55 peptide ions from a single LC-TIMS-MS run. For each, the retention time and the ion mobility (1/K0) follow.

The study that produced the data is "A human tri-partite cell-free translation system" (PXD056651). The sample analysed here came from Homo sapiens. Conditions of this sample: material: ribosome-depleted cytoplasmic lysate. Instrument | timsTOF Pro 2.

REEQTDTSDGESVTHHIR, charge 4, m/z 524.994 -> 1/K0 0.779, RT 14.9 min
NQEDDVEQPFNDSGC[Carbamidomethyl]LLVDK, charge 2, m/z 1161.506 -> 1/K0 1.222, RT 73.7 min
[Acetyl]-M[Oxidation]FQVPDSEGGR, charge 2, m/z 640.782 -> 1/K0 0.914, RT 59.0 min
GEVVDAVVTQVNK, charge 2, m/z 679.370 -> 1/K0 0.959, RT 54.8 min
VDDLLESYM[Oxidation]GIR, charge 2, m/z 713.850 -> 1/K0 1.007, RT 72.3 min
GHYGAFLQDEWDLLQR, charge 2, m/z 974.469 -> 1/K0 1.136, RT 89.1 min
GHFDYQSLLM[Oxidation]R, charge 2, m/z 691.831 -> 1/K0 0.987, RT 63.0 min
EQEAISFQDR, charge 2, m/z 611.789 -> 1/K0 0.891, RT 38.4 min
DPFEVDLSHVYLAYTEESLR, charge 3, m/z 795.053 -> 1/K0 1.034, RT 104.2 min
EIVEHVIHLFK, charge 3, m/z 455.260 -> 1/K0 0.751, RT 68.9 min
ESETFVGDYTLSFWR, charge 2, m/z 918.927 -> 1/K0 1.097, RT 102.0 min
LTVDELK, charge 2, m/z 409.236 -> 1/K0 0.763, RT 39.8 min
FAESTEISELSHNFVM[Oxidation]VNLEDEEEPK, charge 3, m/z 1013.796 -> 1/K0 1.178, RT 91.3 min
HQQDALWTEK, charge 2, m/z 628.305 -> 1/K0 0.944, RT 28.5 min
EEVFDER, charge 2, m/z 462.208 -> 1/K0 0.792, RT 26.8 min
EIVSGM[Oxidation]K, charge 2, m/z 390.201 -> 1/K0 0.714, RT 11.5 min
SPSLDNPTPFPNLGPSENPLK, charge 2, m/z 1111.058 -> 1/K0 1.227, RT 88.8 min
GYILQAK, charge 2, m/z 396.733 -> 1/K0 0.743, RT 33.8 min
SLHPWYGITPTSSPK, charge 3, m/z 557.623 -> 1/K0 0.861, RT 59.2 min
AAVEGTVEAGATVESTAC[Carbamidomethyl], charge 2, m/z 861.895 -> 1/K0 1.043, RT 52.0 min
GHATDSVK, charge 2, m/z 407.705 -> 1/K0 0.764, RT 3.0 min
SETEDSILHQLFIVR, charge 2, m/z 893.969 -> 1/K0 1.149, RT 93.0 min
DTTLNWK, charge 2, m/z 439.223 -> 1/K0 0.738, RT 41.4 min
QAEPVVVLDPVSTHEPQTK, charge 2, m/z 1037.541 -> 1/K0 1.179, RT 62.2 min
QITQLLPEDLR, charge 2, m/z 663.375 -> 1/K0 0.953, RT 76.5 min
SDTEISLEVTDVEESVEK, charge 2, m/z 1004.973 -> 1/K0 1.136, RT 82.8 min
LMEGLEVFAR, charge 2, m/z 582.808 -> 1/K0 0.890, RT 81.1 min
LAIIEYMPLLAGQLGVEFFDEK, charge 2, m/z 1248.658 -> 1/K0 1.308, RT 106.0 min
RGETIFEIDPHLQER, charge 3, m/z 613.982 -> 1/K0 0.873, RT 62.7 min
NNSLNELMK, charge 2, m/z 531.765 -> 1/K0 0.863, RT 45.9 min
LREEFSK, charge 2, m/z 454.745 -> 1/K0 0.793, RT 14.8 min
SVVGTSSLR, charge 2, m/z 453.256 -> 1/K0 0.784, RT 27.1 min
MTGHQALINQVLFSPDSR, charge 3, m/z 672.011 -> 1/K0 0.834, RT 73.3 min
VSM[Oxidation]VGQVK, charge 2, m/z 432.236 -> 1/K0 0.747, RT 13.5 min
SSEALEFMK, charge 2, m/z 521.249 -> 1/K0 0.831, RT 54.5 min
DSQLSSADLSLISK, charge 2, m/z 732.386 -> 1/K0 1.010, RT 72.9 min
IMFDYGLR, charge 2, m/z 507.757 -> 1/K0 0.850, RT 71.2 min
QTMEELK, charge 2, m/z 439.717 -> 1/K0 0.806, RT 20.3 min
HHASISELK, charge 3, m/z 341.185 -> 1/K0 0.713, RT 12.5 min
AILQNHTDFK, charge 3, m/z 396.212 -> 1/K0 0.726, RT 30.6 min
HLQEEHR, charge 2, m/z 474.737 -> 1/K0 0.788, RT 3.2 min
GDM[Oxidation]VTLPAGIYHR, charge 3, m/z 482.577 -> 1/K0 0.805, RT 55.8 min
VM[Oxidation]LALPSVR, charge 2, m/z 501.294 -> 1/K0 0.831, RT 68.0 min
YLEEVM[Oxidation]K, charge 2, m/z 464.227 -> 1/K0 0.794, RT 25.7 min
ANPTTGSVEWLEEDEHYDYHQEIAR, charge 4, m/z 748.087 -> 1/K0 0.945, RT 67.9 min
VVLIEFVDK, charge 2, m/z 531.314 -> 1/K0 0.832, RT 80.2 min
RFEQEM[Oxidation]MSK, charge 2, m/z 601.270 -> 1/K0 0.890, RT 13.1 min
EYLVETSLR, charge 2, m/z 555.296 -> 1/K0 0.887, RT 54.8 min
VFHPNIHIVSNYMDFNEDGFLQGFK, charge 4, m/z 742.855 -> 1/K0 0.868, RT 99.7 min
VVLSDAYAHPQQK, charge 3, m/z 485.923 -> 1/K0 0.814, RT 32.6 min
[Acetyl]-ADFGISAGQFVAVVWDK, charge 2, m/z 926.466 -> 1/K0 1.179, RT 105.8 min
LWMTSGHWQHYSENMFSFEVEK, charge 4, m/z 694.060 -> 1/K0 0.933, RT 84.5 min
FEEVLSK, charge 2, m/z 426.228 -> 1/K0 0.789, RT 34.5 min
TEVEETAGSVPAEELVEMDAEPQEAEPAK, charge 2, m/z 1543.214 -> 1/K0 1.414, RT 81.0 min
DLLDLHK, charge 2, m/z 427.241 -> 1/K0 0.748, RT 47.1 min